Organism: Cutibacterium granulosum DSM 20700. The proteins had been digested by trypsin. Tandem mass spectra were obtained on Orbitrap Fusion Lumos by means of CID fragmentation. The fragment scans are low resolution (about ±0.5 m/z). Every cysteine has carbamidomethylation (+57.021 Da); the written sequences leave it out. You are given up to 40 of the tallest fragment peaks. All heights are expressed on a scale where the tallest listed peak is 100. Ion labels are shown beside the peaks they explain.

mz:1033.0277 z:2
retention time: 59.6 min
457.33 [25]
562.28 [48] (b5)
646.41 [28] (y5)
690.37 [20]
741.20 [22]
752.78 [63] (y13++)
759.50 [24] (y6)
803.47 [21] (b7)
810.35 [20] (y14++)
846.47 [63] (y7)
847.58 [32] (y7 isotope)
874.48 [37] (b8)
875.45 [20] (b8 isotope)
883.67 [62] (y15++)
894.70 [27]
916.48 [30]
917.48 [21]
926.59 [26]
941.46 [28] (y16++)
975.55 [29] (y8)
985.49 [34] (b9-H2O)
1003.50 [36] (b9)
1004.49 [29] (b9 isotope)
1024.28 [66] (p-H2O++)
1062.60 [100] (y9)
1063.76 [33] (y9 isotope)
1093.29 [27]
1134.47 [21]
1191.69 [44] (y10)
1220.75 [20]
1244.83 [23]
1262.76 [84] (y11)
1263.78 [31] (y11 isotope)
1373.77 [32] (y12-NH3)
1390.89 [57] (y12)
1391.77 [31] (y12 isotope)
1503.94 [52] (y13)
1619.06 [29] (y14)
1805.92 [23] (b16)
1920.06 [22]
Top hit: LADFDLQAESESLRETIK
Est. probability: 0.99
Modifications: none | Theoretical neutral mass: 2064.0375 Da | Precursor mass error: +1.6 ppm | Intensity explained: 80% | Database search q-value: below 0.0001 | Protein match: DNA-directed RNA polymerase subunit beta' (rpoC, A0A9X5LVD1) | Taxon: Cutibacterium granulosum | Residues whose order the peaks leave open: L1-A2, R14-T16, I17-K18